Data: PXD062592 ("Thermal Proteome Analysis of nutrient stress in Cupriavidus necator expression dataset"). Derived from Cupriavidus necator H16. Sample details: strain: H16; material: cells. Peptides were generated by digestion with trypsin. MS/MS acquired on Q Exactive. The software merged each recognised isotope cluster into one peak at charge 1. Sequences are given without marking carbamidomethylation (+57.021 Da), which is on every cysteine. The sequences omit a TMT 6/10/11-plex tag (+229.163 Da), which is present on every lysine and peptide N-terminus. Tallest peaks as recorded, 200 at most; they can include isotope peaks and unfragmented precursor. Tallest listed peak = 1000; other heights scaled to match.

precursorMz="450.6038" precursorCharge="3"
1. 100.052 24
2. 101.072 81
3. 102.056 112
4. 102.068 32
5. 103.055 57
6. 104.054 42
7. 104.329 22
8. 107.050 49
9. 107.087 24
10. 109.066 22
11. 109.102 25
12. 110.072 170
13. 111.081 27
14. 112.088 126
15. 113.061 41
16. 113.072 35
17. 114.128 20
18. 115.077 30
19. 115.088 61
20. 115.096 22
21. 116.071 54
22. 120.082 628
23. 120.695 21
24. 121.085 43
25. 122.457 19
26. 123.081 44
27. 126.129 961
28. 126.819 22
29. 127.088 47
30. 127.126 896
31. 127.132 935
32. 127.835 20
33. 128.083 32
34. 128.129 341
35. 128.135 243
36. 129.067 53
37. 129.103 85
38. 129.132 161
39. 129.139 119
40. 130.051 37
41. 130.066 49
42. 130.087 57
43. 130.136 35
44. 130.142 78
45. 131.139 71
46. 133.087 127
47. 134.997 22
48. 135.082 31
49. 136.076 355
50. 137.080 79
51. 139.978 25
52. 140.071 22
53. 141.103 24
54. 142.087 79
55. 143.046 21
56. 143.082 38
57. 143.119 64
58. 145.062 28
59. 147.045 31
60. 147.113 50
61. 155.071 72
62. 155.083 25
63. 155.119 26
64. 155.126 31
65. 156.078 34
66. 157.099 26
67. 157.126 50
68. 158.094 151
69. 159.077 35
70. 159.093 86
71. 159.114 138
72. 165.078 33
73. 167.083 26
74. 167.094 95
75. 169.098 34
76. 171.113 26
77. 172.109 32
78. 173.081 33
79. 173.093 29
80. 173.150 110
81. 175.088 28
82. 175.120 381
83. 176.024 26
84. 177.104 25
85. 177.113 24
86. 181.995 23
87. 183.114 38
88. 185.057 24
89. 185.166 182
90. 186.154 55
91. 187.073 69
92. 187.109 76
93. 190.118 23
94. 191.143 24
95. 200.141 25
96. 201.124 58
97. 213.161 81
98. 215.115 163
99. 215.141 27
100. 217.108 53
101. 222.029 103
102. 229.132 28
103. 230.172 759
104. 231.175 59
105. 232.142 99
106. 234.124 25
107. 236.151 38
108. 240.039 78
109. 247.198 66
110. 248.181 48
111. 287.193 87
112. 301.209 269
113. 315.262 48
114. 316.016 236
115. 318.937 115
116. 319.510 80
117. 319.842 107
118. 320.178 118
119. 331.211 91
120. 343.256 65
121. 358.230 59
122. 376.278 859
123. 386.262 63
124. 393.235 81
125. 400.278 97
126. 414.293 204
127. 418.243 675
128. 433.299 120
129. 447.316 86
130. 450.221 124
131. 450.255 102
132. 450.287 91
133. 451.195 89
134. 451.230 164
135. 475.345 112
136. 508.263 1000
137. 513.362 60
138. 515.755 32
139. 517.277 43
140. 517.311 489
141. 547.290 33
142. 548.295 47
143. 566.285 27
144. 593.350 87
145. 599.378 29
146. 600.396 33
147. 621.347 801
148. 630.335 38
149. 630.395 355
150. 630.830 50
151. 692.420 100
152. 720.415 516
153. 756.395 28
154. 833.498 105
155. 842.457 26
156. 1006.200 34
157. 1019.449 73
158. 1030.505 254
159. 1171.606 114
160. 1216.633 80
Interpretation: YDLVLVSVGR - almost certain
PTMs: only the fixed ones; Mass error: -1.6 ppm; Share of listed intensity explained: 53%; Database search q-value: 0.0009; From protein: Dihydrolipoyl dehydrogenase (pdhL, Q0KBV8); Location: 386-395; Protein's organism: Cupriavidus necator; Measured neutral mass: 1348.790 Da; Order not shown by the fragments: none
Ions assigned:
- y1 +R, 175.120
- y2 +G, 232.142
- y3 +V, 331.211
- y4 +S, 418.243
- y5 +V, 517.311
- y6 +L, 630.395
- b1 +Y, 393.235
- b2 +D, 508.263
- b3 +L, 621.347
- b4 +V, 720.415
- b5 +L, 833.498
- y1-NH3, 158.094
- y2-NH3, 215.115
- a3, 593.350
- a4, 692.420
- immonium R-NH3, 112.088
- immonium Y, 136.076
- tag ion, 230.172
- reporter, 126.129
- reporter, 127.126
- reporter, 127.132
- reporter, 128.129
- reporter, 128.135
- reporter, 129.132
- reporter, 129.139
- reporter, 130.136
- reporter, 130.142
- reporter, 131.139
- immonium Y 13C, 137.080
- tag ion 13C, 231.175